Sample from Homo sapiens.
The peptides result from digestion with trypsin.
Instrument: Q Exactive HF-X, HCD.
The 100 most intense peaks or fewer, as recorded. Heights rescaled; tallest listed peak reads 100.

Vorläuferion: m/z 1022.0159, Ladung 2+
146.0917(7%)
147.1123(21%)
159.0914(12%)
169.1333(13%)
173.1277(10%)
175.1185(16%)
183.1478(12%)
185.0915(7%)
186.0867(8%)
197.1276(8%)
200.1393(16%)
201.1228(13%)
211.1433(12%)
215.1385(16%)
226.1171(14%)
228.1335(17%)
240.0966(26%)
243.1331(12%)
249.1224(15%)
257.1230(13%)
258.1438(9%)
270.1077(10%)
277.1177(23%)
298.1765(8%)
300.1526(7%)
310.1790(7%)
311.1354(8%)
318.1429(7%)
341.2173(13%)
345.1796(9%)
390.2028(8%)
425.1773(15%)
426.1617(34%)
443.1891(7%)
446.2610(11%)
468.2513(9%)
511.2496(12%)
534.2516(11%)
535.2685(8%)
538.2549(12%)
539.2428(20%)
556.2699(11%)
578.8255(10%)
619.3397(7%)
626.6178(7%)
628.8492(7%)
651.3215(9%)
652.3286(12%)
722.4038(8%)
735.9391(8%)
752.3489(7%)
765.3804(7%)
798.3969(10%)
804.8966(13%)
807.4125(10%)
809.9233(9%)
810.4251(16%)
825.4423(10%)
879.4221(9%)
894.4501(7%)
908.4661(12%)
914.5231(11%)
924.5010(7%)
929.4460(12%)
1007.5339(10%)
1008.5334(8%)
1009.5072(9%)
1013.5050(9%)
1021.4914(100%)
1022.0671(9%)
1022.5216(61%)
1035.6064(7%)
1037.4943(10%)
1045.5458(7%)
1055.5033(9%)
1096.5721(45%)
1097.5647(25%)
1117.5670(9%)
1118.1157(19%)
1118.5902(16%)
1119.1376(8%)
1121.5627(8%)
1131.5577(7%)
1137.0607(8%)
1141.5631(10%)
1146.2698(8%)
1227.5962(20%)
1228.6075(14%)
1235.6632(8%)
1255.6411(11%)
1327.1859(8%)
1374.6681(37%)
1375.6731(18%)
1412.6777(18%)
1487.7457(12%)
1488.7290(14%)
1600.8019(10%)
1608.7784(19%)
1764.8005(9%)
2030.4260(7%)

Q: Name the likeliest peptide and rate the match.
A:
#1 QQADIIFMPYNYLLDAK: secure

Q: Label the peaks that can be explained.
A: 147.11 y1, 446.26 y4, 722.40 y6, 1096.57 y9, 1227.60 y10, 1374.67 y11, 1487.75 y12, 257.12 b2, 443.19 b4, 556.27 b5, 200.14 y2-H2O, 201.12 y2-NH3, 240.10 b2-NH3, 311.14 b3-NH3, 425.18 b4-H2O, 426.16 b4-NH3, 538.25 b5-H2O, 539.24 b5-NH3, 652.33 b6-NH3, 798.40 b7-H2O, 929.45 b8-H2O, 1013.51 parent-NH3++, 300.15 int ADI, 1228.61 y10 isotope, 1375.67 y11 isotope

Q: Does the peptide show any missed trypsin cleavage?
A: No site was missed.